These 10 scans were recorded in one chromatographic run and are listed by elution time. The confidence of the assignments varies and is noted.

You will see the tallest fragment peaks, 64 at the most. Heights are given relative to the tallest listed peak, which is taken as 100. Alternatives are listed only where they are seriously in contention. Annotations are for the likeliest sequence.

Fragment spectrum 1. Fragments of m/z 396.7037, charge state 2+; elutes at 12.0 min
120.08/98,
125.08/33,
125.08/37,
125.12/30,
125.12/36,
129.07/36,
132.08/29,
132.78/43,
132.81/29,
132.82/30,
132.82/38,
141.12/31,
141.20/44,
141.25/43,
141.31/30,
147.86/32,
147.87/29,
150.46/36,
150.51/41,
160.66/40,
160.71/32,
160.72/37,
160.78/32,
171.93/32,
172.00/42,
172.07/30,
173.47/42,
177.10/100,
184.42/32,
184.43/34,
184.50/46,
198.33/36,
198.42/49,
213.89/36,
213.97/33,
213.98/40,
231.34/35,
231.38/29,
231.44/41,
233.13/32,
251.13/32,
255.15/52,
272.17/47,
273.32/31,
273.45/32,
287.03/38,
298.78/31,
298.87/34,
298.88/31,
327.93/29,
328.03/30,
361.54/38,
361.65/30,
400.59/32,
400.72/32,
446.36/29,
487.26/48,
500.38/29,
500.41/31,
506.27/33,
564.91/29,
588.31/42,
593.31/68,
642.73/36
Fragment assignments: 593.31: y5, 255.15: y2-NH3, 272.17: y2, 129.07: b2, 506.27: y4
Putative peptide: AGASAYPR (likely, 65%) or none of these (unlikely, 35%)

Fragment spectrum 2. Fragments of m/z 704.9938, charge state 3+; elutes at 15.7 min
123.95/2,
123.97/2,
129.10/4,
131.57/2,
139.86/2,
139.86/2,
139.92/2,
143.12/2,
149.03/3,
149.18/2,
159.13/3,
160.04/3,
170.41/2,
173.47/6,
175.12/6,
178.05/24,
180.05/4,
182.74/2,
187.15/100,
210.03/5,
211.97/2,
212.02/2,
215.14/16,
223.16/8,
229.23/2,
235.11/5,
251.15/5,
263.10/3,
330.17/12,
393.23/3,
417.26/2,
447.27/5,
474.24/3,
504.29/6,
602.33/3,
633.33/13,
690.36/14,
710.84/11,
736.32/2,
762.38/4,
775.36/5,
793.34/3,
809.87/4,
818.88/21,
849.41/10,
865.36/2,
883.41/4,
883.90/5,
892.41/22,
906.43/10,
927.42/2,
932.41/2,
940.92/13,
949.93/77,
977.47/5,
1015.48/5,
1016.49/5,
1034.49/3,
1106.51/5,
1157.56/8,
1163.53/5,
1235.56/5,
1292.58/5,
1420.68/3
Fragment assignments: 187.15: a2, 949.93: y16++, 892.41: y15++, 818.88: y14++, 215.14: b2, 690.36: y6, 940.92: y16-H2O++, 633.33: y5, 330.17: b3, 710.84: y12++, 906.43: y8, 504.29: y4, 175.12: y1, 1163.53: y10, 1292.58: y11, 775.36: y13++, 235.11: int FS, 1016.49: y9-H2O, 883.90: y15-NH3++, 883.41: y15-H2O++, 809.87: y14-H2O++, 1034.49: y9, 263.10: int DF, 1420.68: y12, 417.26: y3
Putative peptide: TIDFSEKEEQSEGESGK(+57.02)R (unlikely, 35%) or TIDFSEK(+57.02)EEQSEGESGKR (unlikely, 15%) or TIDFSEKEE(+57.02)QSEGESGKR (unlikely, 10%) or TIDFSEKE(+57.02)EQSEGESGKR (unlikely, 10%) or none of these (unlikely, 30%)
The doubt is over which residue is modified.

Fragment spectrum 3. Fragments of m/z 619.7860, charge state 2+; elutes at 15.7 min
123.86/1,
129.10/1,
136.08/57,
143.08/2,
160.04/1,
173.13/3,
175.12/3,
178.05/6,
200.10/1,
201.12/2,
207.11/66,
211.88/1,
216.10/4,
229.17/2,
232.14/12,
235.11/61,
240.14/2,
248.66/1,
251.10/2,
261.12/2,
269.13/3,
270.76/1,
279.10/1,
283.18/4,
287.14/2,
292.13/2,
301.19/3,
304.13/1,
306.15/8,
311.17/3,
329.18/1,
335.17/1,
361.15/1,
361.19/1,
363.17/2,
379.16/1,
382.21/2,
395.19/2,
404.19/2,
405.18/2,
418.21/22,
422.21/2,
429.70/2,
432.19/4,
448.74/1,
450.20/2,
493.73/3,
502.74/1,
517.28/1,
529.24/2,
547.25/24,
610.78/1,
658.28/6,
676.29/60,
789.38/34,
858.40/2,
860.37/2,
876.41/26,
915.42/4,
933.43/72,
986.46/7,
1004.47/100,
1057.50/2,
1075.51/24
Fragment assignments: 1004.47: y10, 933.43: y9, 207.11: a2, 235.11: b2, 676.29: y6, 136.08: imm Y, 789.38: y7, 876.41: y8, 547.25: y5, 1075.51: y11, 418.21: y4, 232.14: y2, 306.15: b3, 986.46: y10-H2O, 658.28: y6-H2O, 216.10: int AGS, 915.42: y9-H2O, 432.19: b5-H2O, 493.73: y10-H2O++, 173.13: int SI-CO, 175.12: y1, 363.17: b4, 287.14: int AAGS, 422.21: a5, 450.20: b5, 529.24: y5-H2O, 201.12: int SI, 143.08: int AA, 429.70: y8-H2O++, 858.40: y8-H2O, 1057.50: y11-H2O, 395.19: y7++, 361.19: y3, 335.17: a4, 610.78: precursor-H2O++, 200.10: int AAG, 502.74: y10++, 329.18: int AGSI
Putative peptide: YAAGSIEEGEGR (confident, 99%)

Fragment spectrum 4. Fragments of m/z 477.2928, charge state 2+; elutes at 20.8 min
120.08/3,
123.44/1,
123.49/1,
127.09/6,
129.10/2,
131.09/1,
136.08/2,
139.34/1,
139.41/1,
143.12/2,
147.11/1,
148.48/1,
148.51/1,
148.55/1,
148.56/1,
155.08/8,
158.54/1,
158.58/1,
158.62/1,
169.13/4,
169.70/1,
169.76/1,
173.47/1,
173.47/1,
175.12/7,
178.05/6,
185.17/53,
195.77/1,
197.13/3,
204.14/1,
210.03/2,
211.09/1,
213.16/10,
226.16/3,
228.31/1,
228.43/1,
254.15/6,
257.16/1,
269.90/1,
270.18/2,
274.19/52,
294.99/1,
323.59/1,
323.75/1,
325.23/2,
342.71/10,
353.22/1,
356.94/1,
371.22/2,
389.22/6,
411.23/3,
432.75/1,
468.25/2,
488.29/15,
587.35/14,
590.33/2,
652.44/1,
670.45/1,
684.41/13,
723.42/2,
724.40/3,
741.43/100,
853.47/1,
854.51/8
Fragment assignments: 741.43: y7, 185.17: a2, 274.19: y2, 488.29: y4, 587.35: y5, 684.41: y6, 213.16: b2, 342.71: y6++, 155.08: int GP, 854.51: y8, 175.12: y1, 254.15: int GPV, 127.09: int GP-CO, 389.22: y3, 169.13: int PV-CO, 197.13: int PV, 724.40: y7-NH3, 411.23: int PVVD, 371.22: y7++, 723.42: y7-H2O, 270.18: b3, 257.16: y2-NH3, 353.22: int GPVV
Putative peptide: VIGPVVDVR (confident, 99%)

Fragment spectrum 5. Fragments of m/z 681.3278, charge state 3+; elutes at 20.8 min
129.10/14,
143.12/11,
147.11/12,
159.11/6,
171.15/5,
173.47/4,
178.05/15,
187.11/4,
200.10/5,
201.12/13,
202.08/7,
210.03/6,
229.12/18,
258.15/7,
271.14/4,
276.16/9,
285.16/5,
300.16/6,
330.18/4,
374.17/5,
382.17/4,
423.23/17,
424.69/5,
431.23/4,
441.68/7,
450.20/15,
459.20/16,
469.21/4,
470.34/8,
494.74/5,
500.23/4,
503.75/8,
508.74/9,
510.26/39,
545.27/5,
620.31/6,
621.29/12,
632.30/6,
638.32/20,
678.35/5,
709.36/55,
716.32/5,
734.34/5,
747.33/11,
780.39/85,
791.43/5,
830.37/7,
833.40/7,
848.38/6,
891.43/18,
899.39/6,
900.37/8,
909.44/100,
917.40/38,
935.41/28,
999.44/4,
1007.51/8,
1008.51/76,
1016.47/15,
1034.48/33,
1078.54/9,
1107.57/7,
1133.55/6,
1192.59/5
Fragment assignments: 909.44: y8, 780.39: y7, 1008.51: y9, 709.36: y6, 510.26: y4, 917.40: b9-H2O, 1034.48: b10, 935.41: b9, 638.32: y5, 229.12: int VE, 891.43: y8-H2O, 423.23: y3, 459.20: b9-H2O++, 1016.47: b10-H2O, 129.10: y1-H2O, 201.12: int VE-CO, 621.29: y5-NH3, 147.11: y1, 747.33: b7, 508.74: b10-H2O++, 276.16: y2, 1107.57: y10, 258.15: y2-H2O, 830.37: b8-H2O, 202.08: b2, 848.38: b8, 620.31: y5-H2O, 632.30: b6, 1133.55: b11, 300.16: int VEA, 159.11: int SV-CO, 545.27: b5, 200.10: int AQ, 424.69: b8++, 374.17: b7++, 330.18: b3, 431.23: b4, 187.11: int SV, 271.14: int AAQ
Putative peptide: SNKTNSDTSVVEAAQSFEK (confident, 99%)

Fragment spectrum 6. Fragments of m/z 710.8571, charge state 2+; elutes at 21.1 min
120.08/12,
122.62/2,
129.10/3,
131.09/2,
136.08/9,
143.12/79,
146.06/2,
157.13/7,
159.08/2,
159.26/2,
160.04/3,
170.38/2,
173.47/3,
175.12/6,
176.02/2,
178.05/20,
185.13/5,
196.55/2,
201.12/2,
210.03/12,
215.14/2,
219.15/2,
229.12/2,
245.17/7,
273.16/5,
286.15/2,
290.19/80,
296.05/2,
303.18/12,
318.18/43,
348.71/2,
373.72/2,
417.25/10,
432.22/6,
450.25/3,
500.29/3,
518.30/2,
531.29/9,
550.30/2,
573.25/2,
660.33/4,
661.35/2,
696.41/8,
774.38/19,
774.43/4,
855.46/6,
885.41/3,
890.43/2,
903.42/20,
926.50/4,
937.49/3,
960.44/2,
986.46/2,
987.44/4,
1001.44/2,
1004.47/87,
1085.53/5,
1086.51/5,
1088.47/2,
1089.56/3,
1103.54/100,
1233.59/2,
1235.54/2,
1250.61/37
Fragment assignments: 1103.54: y9, 1004.47: y8, 290.19: a2, 143.12: a1, 318.18: b2, 1250.61: y10, 903.42: y7, 774.38: y6, 120.08: imm F, 303.18: y2, 417.25: b3, 531.29: y4, 175.12: y1, 432.22: y3, 1085.53: y9-H2O, 1086.51: y9-NH3, 660.33: y5, 987.44: y8-NH3, 885.41: y7-H2O, 500.29: b4-H2O, 201.12: int VT, 890.43: b7, 986.46: y8-H2O, 518.30: b4, 1233.59: y10-NH3, 229.12: int EV, 286.15: y2-NH3
Putative peptide: (+57.02)-IFVTENEVEQR (likely, 75%) or none of these (unlikely, 25%)

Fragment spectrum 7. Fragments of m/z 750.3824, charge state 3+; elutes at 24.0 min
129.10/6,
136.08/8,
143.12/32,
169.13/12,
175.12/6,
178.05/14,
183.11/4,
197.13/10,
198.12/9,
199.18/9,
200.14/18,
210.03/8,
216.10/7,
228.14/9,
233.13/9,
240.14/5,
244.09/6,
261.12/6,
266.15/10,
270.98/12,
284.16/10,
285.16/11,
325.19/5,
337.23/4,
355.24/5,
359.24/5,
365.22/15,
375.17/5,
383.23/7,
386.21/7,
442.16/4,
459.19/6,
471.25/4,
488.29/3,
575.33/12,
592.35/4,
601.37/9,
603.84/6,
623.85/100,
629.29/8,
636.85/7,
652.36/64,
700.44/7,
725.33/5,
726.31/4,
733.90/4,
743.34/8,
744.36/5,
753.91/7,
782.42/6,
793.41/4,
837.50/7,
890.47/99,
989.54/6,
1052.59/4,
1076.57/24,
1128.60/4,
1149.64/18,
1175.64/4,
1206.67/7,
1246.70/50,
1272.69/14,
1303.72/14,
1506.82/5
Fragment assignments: 623.85: y11++, 1246.70: y11, 143.12: a1, 1149.64: y10, 575.33: y10++, 285.16: b2, 601.37: y5, 233.13: int PY-CO, 743.34: b6, 136.08: imm Y, 629.29: b5, 216.10: int NT, 753.91: y13++, 700.44: y6, 386.21: b3, 837.50: y7, 244.09: int NE, 459.19: int NTNE, 175.12: y1, 261.12: int PY, 359.24: y3, 1506.82: y13, 375.17: int NPY, 725.33: b6-H2O, 726.31: b6-NH3, 1052.59: y9, 488.29: y4
Putative peptide: (+57.02)-LNTNENPYPPSQHVLEAIR (likely, 70%) or none of these (unlikely, 30%)

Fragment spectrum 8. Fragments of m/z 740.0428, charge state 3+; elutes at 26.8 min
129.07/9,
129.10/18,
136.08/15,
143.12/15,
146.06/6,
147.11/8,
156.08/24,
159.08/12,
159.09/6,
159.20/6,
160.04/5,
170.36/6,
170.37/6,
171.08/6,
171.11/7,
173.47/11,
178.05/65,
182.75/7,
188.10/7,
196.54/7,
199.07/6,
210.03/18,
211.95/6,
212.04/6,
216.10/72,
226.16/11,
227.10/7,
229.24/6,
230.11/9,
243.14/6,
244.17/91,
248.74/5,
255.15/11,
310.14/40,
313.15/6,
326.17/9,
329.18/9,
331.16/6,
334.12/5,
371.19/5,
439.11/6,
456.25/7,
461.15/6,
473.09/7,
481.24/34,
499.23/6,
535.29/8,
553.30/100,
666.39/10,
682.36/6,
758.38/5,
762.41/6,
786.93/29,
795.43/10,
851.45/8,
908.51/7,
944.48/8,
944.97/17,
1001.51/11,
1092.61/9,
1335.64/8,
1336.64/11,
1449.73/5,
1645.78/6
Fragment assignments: 553.30: y5, 244.17: y2, 216.10: b2, 310.14: int PPD, 129.10: y1-H2O, 944.97: y16++ isotope, 136.08: imm Y, 226.16: y2-H2O, 795.43: y7, 666.39: y6, 329.18: b3, 944.48: y16++, 535.29: y5-H2O, 147.11: y1, 908.51: y8, 188.10: a2, 456.25: y4, 199.07: b2-NH3, 461.15: int SEDE, 243.14: int EI
Putative peptide: TNLSEDEIDKYIEIPPDPK via the M+2 peak (confident, 99%)

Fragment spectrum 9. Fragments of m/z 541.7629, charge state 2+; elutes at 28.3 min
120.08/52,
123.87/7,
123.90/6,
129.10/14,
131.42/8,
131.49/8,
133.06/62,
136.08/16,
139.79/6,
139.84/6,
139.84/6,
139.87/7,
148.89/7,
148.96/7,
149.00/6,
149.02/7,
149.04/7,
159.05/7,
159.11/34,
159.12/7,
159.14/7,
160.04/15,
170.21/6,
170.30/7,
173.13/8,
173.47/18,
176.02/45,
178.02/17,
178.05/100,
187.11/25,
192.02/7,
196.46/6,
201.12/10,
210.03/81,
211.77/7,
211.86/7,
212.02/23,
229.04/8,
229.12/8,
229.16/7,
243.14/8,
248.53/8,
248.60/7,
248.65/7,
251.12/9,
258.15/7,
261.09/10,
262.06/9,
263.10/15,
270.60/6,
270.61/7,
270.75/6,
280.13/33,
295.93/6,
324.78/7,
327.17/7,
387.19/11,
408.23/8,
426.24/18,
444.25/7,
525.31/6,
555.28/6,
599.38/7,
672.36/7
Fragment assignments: 133.06: y1, 120.08: imm F, 159.11: a2, 280.13: y2, 187.11: b2, 426.24: b5-H2O, 263.10: y2-NH3, 387.19: int TGVE, 444.25: b5, 258.15: int VTG, 672.36: b7, 525.31: b6-H2O
Putative peptide: SVVTGVEMFN (confident, 99%)

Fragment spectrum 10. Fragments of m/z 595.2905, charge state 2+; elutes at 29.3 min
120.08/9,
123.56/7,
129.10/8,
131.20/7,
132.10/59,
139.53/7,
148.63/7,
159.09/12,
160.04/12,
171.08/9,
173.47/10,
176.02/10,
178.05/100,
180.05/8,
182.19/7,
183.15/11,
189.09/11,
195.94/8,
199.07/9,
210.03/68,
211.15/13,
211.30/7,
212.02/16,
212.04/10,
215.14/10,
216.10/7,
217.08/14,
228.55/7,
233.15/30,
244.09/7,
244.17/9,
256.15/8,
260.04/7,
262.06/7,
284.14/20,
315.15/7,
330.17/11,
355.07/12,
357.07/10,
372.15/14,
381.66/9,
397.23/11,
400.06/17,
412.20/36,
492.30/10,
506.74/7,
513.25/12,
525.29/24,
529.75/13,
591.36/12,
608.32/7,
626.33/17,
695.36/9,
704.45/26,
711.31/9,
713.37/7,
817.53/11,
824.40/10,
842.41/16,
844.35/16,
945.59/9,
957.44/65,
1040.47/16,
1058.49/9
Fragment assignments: 957.44: b8, 132.10: y1, 412.20: int PWQ, 233.15: y2, 525.29: b4, 626.33: b5, 842.41: b7, 1040.47: b9-H2O, 211.15: b2, 159.09: imm W, 513.25: int PWQT, 183.15: a2, 330.17: y3-H2O, 397.23: b3, 215.14: y2-H2O, 824.40: b7-H2O, 695.36: b6-H2O, 1058.49: b9, 608.32: b5-H2O, 713.37: b6
Putative peptide: LPWQTSEDTL (probable, 95%)

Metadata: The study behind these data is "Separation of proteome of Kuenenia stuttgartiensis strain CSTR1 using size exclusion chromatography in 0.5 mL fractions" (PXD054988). Biological source: Candidatus Kuenenia stuttgartensis. Proteolysis: trypsin. Spectra from Orbitrap Fusion, fragmentation method HCD.